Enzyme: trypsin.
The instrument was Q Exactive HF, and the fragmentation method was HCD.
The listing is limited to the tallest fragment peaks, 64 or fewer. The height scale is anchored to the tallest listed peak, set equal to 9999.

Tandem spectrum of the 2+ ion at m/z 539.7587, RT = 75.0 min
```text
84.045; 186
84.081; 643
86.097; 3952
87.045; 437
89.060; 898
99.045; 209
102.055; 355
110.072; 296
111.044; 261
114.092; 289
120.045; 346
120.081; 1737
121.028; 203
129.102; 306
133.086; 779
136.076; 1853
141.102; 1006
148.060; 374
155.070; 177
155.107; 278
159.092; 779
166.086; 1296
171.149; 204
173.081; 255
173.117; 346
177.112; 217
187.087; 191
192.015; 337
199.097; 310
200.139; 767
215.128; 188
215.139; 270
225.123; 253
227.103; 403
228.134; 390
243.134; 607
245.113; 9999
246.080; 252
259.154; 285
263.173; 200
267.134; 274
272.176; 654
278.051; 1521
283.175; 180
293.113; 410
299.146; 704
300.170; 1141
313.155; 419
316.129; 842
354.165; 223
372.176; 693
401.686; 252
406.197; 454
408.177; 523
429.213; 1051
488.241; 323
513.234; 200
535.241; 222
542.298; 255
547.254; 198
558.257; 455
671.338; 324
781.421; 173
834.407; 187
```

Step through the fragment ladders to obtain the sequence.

For the precursor at m/z 539.7587 in charge state 2+, the neutral mass is 1077.503 Da.

Reading the y ions from the C-terminus, with water plus a proton (19.018) as the start:
y1 148.060: +129.042 = E
y2 245.113: +97.053 = P
y3 408.177: +163.064 = Y
The whole peptide (MH+) lies 670.33 above the last y ion, matching a gap (residues unknown)

b series, read from the N-terminus, starting from a proton (1.007):
b2 300.170: +299.163 = a gap, perhaps L/I + W
b3 429.213: +129.043 = E
b4 542.298: +113.085 = L/I
b5 671.338: +129.040 = E
b6 834.407: +163.069 = Y
Beyond the last b ion, up to the whole peptide (MH+, less water): 226.09 = a gap, perhaps E + P

These steps get as far as (299.163 Da)ELEYPE, leaving the gaps open. Any L could be I.

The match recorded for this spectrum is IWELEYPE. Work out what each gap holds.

299.163 = IW (calculated 299.163)
Calculated mass 1077.502 Da; observed 1077.503 Da.

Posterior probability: 98%
Annotated peaks:
mz,ion
148.060,y1+
245.113,y2+
408.177,y3+
300.170,b2+
429.213,b3+
542.298,b4+
671.338,b5+
834.407,b6+
227.103,y2-H2O+
272.176,a2+
215.139,internal EL-CO
225.123,internal EL-H2O
243.134,internal EL
293.113,internal EY
316.129,internal WE
354.165,internal ELE-H2O
372.176,internal ELE
406.197,internal LEY
535.241,internal ELEY
558.257,internal WELE
84.045,immonium E-H2O
86.097,immonium L/I
102.055,immonium E
136.076,immonium Y
159.092,immonium W